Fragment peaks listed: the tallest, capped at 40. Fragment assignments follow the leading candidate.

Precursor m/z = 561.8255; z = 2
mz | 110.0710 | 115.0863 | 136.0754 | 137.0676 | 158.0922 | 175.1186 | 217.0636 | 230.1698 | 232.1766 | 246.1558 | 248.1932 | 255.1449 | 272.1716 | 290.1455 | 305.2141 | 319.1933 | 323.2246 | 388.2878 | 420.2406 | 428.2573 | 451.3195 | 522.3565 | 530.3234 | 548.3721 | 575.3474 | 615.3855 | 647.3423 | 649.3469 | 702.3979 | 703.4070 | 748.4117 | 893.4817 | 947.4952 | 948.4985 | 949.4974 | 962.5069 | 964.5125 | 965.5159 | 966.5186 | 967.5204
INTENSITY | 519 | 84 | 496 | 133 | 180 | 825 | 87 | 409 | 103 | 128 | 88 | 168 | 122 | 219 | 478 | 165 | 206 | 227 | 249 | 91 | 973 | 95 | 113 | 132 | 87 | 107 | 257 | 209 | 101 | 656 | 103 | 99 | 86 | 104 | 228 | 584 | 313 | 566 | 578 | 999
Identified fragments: y1+ (175.1186), y5+ (575.3474), y6+ (703.4070), b1+ (420.2406), b3+ (649.3469), b4+ (748.4117), y1-NH3+ (158.0922), cleaved tag (305.2141)
Potential peptides:
* (tmtpro)-DQTVTVR [probable]
Chemical formula: C41[13C]7H84N12[15N]2O16 | Monoisotopic mass: 1121.6365 Da | Error: -0.1 ppm | Cleavages seen: 5 of 6 | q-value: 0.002 | Precursor neutral mass: 1121.636 Da | Order not shown by the fragments: T5-V6

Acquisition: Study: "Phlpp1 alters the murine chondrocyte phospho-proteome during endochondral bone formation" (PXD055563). organism=Mus musculus. Digestion was done with trypsin. Mass spectrometer: Orbitrap Fusion Lumos.